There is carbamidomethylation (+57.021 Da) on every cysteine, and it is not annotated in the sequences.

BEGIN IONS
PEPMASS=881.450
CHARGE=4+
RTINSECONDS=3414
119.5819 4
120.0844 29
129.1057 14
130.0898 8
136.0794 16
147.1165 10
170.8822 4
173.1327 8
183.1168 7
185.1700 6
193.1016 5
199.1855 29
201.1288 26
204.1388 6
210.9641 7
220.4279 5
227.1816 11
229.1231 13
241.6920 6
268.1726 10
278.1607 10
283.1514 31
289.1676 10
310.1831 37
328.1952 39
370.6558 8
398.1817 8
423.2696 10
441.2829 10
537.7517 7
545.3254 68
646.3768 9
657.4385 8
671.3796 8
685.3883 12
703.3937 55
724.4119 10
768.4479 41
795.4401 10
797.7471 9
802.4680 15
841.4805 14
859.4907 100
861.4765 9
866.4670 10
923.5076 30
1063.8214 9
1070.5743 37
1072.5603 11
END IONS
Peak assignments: 671.3796 = b6 | 703.3937 = y7
Top hit: (carb)-KVAEVTKKFYSMGCYEISLGDTIGVGTPGIMK (confidence 55%)

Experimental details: The origin of the sample is Homo sapiens. Tandem mass spectra were obtained by HCD.